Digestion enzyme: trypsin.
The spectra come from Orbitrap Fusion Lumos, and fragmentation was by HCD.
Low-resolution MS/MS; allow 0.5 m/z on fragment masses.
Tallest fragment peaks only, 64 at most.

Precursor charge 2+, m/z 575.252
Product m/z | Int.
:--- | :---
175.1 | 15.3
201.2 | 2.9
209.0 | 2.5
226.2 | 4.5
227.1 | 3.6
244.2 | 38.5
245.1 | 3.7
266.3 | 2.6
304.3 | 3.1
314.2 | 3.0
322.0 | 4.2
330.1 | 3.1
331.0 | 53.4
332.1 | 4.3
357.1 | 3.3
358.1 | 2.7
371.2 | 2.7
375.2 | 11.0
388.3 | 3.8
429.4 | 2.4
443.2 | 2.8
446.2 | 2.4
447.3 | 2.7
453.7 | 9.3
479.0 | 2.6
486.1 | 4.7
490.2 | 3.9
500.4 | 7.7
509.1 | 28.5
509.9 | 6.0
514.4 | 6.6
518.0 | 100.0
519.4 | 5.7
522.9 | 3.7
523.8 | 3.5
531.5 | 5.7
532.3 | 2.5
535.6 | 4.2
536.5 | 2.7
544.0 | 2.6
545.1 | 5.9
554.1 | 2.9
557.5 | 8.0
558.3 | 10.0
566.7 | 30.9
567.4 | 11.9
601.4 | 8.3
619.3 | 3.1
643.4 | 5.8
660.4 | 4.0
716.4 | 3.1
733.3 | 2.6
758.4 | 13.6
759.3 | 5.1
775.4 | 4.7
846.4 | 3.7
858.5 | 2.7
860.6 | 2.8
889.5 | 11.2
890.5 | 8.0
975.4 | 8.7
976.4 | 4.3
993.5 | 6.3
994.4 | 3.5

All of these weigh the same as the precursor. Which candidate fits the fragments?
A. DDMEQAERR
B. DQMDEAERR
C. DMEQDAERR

Best fit: B

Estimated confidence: 99%
Fragment matches: 175.1 [y1], 226.2 [b2-H2O], 244.2 [b2], 331.0 [y5²⁺], 357.1 [b3-H2O], 375.2 [b3], 453.7 [y7²⁺], 490.2 [b4], 514.4 [y4-NH3], 518.0 [y8²⁺], 566.7 [precursor-H2O²⁺], 601.4 [b5-H2O], 619.3 [b5], 643.4 [y5-NH3], 660.4 [y5], 758.4 [y6-NH3], 759.3 [y6-NH3+i], 775.4 [y6], 889.5 [y7-NH3], 890.5 [y7-NH3+i], 975.4 [b8], 976.4 [b8+i]